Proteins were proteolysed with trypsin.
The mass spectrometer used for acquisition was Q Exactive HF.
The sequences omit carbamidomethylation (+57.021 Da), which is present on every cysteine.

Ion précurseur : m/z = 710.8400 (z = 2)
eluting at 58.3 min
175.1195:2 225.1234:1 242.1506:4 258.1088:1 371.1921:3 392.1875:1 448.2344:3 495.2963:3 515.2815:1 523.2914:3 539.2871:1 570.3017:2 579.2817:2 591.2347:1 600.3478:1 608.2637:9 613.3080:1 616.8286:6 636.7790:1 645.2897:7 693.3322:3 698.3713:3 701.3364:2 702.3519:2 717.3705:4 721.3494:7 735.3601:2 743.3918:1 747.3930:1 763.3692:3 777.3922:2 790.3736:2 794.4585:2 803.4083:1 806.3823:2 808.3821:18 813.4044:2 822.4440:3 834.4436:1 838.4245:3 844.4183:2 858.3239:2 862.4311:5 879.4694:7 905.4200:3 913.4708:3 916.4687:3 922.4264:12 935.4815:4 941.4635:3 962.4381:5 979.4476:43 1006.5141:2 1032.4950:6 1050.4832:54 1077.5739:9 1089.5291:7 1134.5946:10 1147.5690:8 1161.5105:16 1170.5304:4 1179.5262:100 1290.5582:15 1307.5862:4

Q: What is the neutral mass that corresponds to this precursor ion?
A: The m/z less the proton mass (1.00728), all multiplied by 2, is 1419.665 Da.

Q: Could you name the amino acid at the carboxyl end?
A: R = arginine.

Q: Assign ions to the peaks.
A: y1 +R at 175.1195, y3 +CL at 448.2344, y4 +C at 608.2637, y5 +L at 721.3494, y6 +S at 808.3821, y7 +N at 922.4264, y8 +G at 979.4476, y9 +A at 1050.4832, y10 +E at 1179.5262, y11 +Q at 1307.5862, b2 +IQ at 242.1506, b3 +E at 371.1921, b8 at 813.4044, y4-NH3 at 591.2347, y6-H2O at 790.3736, y10-H2O at 1161.5105, y11-NH3 at 1290.5582, y11-H2O++ at 645.2897, b2-NH3 at 225.1234, int QE at 258.1088

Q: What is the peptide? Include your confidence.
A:
1. IQEAGNSLCCLR: almost certain, 99%
Probable second peptide in the scan: GEPGPTGLPGPPGER (2+), giving y8 at 822.4440, y9 at 879.4694, y11 at 1077.5739, y12 at 1134.5946